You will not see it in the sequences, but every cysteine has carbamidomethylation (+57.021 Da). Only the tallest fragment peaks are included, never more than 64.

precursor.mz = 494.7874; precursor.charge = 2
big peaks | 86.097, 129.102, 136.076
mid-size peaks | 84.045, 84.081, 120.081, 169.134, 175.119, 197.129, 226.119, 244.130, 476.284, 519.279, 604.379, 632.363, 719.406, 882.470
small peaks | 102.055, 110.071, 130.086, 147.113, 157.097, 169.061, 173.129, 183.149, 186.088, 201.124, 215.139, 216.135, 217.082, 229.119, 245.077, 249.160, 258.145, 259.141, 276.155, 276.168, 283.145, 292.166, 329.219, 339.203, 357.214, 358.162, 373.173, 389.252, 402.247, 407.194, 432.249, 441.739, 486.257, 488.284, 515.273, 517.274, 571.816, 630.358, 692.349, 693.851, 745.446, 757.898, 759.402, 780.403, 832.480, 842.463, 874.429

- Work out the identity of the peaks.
  147.113 → y1
276.155 → y2
632.363 → y5
745.446 → y6
244.130 → b2
357.214 → b3
842.463 → b7
129.102 → y1-18
130.086 → y1-17
258.145 → y2-18
486.257 → y4-18
226.119 → b2-18
339.203 → b3-18
216.135 → a2
329.219 → a3
358.162 → internal DLE
84.045 → E-18 immonium
84.081 → K-17 immonium
86.097 → L/I immonium
102.055 → E immonium

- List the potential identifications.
  KN[+0.9840]LKDLEK (98%)

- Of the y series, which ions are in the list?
  y1, y2, y5 and y6.